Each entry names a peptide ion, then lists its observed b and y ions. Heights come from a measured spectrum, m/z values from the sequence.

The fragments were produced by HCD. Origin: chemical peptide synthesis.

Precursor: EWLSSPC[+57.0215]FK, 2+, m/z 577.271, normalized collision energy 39
147.113:7 y(1)
276.136:1 y(4)²⁺
294.181:30 y(2)
316.129:14 b(2)
454.212:25 y(3)
551.265:100 y(4)
638.297:28 y(5)
725.329:53 y(6)
838.413:25 y(7)

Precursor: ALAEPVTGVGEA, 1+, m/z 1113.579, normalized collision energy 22
385.208:4 b(4)
533.257:23 y(6)
581.329:18 b(6)
682.377:30 b(7)
729.378:92 y(8)
739.398:17 b(8)
838.467:100 b(9)
858.420:16 y(9)
895.488:17 b(10)
929.457:11 y(10)
1024.531:46 b(11)

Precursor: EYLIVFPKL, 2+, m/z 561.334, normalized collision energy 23
132.102:2 y(1)
260.197:8 y(2)
293.113:32 b(2)
357.250:43 y(3)
358.739:5 y(6)²⁺
406.197:26 b(3)
415.281:6 y(7)²⁺
496.813:2 y(8)²⁺
504.318:85 y(4)
519.281:9 b(4)
603.386:100 y(5)
618.350:5 b(5)
716.471:56 y(6)
765.418:2 b(6)
829.555:46 y(7)

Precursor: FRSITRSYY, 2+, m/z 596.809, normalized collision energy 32
182.081:40 y(1)
304.177:16 b(2)
345.145:16 y(2)
381.224:42 b(6)²⁺
391.209:6 b(3)
424.741:13 b(7)²⁺
506.272:27 b(8)²⁺
523.275:14 y(8)²⁺
605.341:12 b(5)
689.325:14 y(5)
802.409:21 y(6)
889.441:100 y(7)

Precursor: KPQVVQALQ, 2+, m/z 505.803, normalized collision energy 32
147.076:100 y(1)
226.155:3 b(2)
260.160:16 y(2)
276.679:2 b(5)²⁺
340.708:9 b(6)²⁺
354.214:4 b(3)
376.227:4 b(7)²⁺
453.282:8 b(4)
552.350:15 b(5)
680.409:22 b(6)
751.446:73 b(7)
864.530:32 b(8)

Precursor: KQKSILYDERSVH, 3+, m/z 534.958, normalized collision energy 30
156.077:79 y(1)
257.161:12 b(2)
314.164:100 y(5)²⁺
385.256:4 b(3)
453.209:12 y(7)²⁺
509.751:17 y(8)²⁺
585.372:8 b(5)
609.809:21 y(10)²⁺
627.321:21 y(5)
631.349:4 b(10)²⁺
673.857:67 y(11)²⁺
674.865:29 b(11)²⁺
698.456:4 b(6)
724.399:38 b(12)²⁺
737.886:29 y(12)²⁺
742.348:25 y(6)
905.411:33 y(7)
976.546:17 b(8)
1018.495:12 y(8)
1131.579:4 y(9)
1218.611:8 y(10)

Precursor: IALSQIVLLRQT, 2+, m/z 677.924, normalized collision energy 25
120.066:1 y(1)
185.128:48 b(2)
248.124:27 y(2)
298.213:27 b(3)
385.245:13 b(4)
404.225:89 y(3)
485.806:4 y(8)²⁺
513.303:36 b(5)
517.309:58 y(4)
529.322:4 y(9)²⁺
554.366:27 b(10)²⁺
585.864:17 y(10)²⁺
618.395:25 b(11)²⁺
621.382:3 y(11)²⁺
626.387:33 b(6)
630.393:69 y(5)
725.456:30 b(7)
729.462:100 y(6)
838.540:26 b(8)
842.546:52 y(7)
951.624:16 b(9)
970.604:27 y(8)
1057.636:47 y(9)
1107.725:30 b(10)
1170.720:18 y(10)
1241.758:5 y(11)

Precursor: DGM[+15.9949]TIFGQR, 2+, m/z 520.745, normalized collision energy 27
173.056:3 b(2)
175.119:6 y(1)
303.178:3 y(2)
320.091:17 b(3)
360.199:31 y(3)
361.203:3 y(6)²⁺
421.139:12 b(4)
434.721:7 y(7)²⁺
507.267:100 y(4)
534.223:4 b(5)
620.352:33 y(5)
721.399:55 y(6)
868.435:1 y(7)

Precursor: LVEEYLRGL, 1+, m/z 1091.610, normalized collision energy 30
213.160:14 b(2)
342.202:13 b(3)
345.224:14 y(3)
458.309:9 y(4)
471.245:38 b(4)
621.372:62 y(5)
634.308:29 b(5)
747.392:10 b(6)
750.414:61 y(6)
879.457:5 y(7)
903.493:60 b(7)
960.515:8 b(8)
978.525:100 y(8)

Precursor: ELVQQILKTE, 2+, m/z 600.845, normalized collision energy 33
148.060:22 y(1)
243.134:100 b(2)
249.108:59 y(2)
342.202:15 b(3)
377.203:90 y(3)
470.261:19 b(4)
490.287:52 y(4)
603.371:33 y(5)
731.430:39 y(6)
859.488:32 y(7)
958.557:23 y(8)

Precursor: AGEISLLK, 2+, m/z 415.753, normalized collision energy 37
129.066:81 b(2)
147.113:82 y(1)
258.108:26 b(3)
260.197:100 y(2)
373.281:31 y(3)
460.313:76 y(4)
573.397:35 y(5)
702.440:10 y(6)
759.461:24 y(7)

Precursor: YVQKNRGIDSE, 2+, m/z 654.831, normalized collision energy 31
148.060:21 y(1)
235.092:15 y(2)
263.139:41 b(2)
391.198:22 b(3)
480.275:11 b(8)²⁺
523.765:51 y(9)²⁺
537.788:100 b(9)²⁺
573.299:35 y(10)²⁺
581.304:13 b(10)²⁺
790.369:43 y(7)
918.464:45 y(8)
1046.522:67 y(9)

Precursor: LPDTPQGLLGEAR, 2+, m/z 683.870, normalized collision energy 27
175.119:4 y(1)
211.144:10 b(2)
246.156:20 y(2)
326.171:12 b(3)
375.199:1 y(3)
427.219:39 b(4)
432.220:13 y(4)
470.764:28 y(9)²⁺
521.288:11 y(10)²⁺
545.304:12 y(5)
627.328:100 y(12)²⁺
652.330:5 b(6)
658.388:3 y(6)
709.352:2 b(7)
715.410:15 y(7)
822.436:4 b(8)
843.468:5 y(8)
935.520:3 b(9)
940.521:76 y(9)
1041.569:10 y(10)
1121.584:5 b(11)
1156.596:16 y(11)
1253.648:3 y(12)

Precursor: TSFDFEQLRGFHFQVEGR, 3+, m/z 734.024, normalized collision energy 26
175.119:5 y(1)
189.087:31 b(2)
232.140:19 y(2)
336.155:2 b(3)
361.183:2 y(3)
436.722:15 y(7)²⁺
451.182:10 b(4)
460.251:7 y(4)
538.767:3 y(9)²⁺
588.310:13 y(5)
598.251:2 b(5)
616.818:10 y(10)²⁺
673.360:8 y(11)²⁺
733.347:22 b(12)²⁺
735.378:26 y(6)
737.389:22 y(12)²⁺
801.910:34 y(13)²⁺
806.881:7 b(13)²⁺
870.910:6 b(14)²⁺
872.437:7 y(7)
875.445:59 y(14)²⁺
920.444:2 b(15)²⁺
932.958:73 y(15)²⁺
984.966:12 b(16)²⁺
1006.492:100 y(16)²⁺
1050.008:25 y(17)²⁺
1076.527:3 y(9)
1124.537:2 b(9)
1328.627:6 b(11)